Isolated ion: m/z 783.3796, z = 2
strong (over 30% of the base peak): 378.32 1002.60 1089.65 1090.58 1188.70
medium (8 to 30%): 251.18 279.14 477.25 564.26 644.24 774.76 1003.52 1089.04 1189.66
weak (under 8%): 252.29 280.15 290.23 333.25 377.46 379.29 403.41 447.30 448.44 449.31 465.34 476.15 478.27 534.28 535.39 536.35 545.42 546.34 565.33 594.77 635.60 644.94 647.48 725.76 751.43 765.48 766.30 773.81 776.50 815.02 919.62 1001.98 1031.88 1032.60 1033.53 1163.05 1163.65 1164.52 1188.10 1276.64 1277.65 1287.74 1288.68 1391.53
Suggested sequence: DYVVSPEELMLDR (0.99)
Modified residues: none
Chemical formula: C68H108N16O24S
Theoretical neutral mass: 1564.7443 Da
Precursor mass error: +0.2 ppm
Matched intensity: 85%
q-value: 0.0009
From protein: Catalase-peroxidase (katG, B1XK45)
Position in protein: 587-599
Precursor neutral mass: 1564.745 Da
Peak annotations: 1089.65 = y9, 1002.60 = y8, 1090.58 = y9 13C, 378.32 = b3, 1188.70 = y10, 1003.52 = y8 13C, 477.25 = b4, 251.18 = a2, 564.26 = b5, 1189.66 = y10 13C, 279.14 = b2, 644.24 = y11²⁺, 774.76 = prec-H2O²⁺, 534.28 = y4, 545.42 = y9²⁺, 379.29 = b3 13C, 478.27 = b4 13C, 1287.74 = y11, 403.41 = y3, 565.33 = b5 13C, 1032.60 = b9, 1288.68 = y11 13C, 647.48 = y5, 1276.64 = b11, 1163.65 = b10, 449.31 = a4, 536.35 = a5, 1277.65 = b11 13C, 290.23 = y2, 1033.53 = b9 13C, 535.39 = y4 13C, 1164.52 = b10 13C

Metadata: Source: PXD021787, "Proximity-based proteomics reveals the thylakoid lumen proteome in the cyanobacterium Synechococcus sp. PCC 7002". The study's record names Synechococcus sp. and Picosynechococcus sp. PCC 7002. Experimental condition: strain: PCC 7002; material: cells; medium: A+ medium, 37 °C, continuous light; treatment: biotin-phenol 2.5 mM 30 min then H2O2 10 mM 1 min (APEX2 labelling); extract: streptavidin enrichment of biotinylated proteins, on-bead trypsin digest. Digestion enzyme: trypsin. Instrument | Q Exactive HF-X. Expect fragment mass errors of up to 0.5 m/z.